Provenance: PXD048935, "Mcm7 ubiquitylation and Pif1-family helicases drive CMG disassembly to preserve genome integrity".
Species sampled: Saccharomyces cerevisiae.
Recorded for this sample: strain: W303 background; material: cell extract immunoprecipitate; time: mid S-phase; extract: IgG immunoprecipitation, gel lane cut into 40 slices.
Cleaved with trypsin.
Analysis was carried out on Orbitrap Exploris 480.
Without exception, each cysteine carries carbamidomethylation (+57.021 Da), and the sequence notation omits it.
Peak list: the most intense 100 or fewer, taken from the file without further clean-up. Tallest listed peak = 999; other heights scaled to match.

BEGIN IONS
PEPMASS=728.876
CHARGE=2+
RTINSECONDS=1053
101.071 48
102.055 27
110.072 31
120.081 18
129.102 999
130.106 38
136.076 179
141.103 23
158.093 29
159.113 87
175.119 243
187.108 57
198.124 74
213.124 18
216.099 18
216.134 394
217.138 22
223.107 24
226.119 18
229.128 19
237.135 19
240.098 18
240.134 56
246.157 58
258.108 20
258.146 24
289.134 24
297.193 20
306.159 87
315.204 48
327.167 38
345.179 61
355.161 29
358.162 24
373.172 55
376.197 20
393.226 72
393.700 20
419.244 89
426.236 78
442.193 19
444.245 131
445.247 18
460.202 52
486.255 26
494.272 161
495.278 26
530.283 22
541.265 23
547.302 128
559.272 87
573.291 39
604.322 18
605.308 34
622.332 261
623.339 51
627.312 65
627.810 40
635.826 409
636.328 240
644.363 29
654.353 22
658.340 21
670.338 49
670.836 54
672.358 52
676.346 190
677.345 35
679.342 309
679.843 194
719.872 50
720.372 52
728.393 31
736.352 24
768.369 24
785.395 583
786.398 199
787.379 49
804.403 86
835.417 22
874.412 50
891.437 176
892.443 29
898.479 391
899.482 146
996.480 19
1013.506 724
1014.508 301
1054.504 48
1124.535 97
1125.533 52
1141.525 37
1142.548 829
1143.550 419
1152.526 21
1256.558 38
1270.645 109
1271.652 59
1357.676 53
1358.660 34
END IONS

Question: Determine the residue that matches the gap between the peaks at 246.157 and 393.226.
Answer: Delta = 147.069; match: phenylalanine (F) (residue mass 147.068).

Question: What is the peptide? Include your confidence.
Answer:
  VSKEDLYQTFAR 99%

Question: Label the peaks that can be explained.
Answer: y9 at 1142.548; y8 at 1013.506; y6 at 785.395; y9 iso1 at 1143.550; y10 2+ at 635.826; internal SK at 216.134; y7 at 898.479; y11 2+ at 679.342; y8 iso1 at 1014.508; y5 at 622.332; y1 at 175.119; y10 2+ iso1 at 636.328; y6 iso1 at 786.398; y11 2+ iso1 at 679.843; imm Y at 136.076; y4 at 494.272; y7 iso1 at 899.482; b4 at 444.245; y10 at 1270.645; y9-H2O at 1124.535; b5 at 559.272; a2 at 159.113; b4-H2O at 426.236; internal SK-H2O at 198.124; y3 at 393.226; y10-NH3 2+ at 627.312; internal SKE at 345.179; y10 iso1 at 1271.652; y2 at 246.157; b2 at 187.108; internal KE-H2O at 240.134; internal KED at 373.172; y11-H2O 2+ iso1 at 670.836; y11 at 1357.676; internal SKED at 460.202; precursor-H2O 2+ iso1 at 720.372; y9-H2O iso1 at 1125.533; b6 at 672.358; y5 iso1 at 623.339; precursor-H2O 2+ at 719.872; y11-H2O 2+ at 670.338; imm Q at 101.071; b3 at 315.204; y10-NH3 2+ iso1 at 627.810; internal SKE-H2O at 327.167; y5-NH3 at 605.308; y1-NH3 at 158.093; a6 at 644.363; internal KED-H2O at 355.161; imm E at 102.055; y4 iso1 at 495.278; internal KEDL at 486.255; internal EDL at 358.162; internal KE at 258.146; y6-NH3 at 768.369; b5-H2O at 541.265; internal SK iso1 at 217.138; b7 at 835.417; b3-H2O at 297.193; y3-NH3 at 376.197; y8-NH3 at 996.480; y2-NH3 at 229.128; b4 iso1 at 445.247; y5-H2O at 604.322; imm F at 120.081

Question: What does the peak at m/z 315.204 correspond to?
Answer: The m/z 315.204 peak is b3, meaning the first 3 residues (VSK), charge 1+.

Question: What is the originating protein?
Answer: Elongation factor 2 (EFT1, P32324), residues 169 to 180.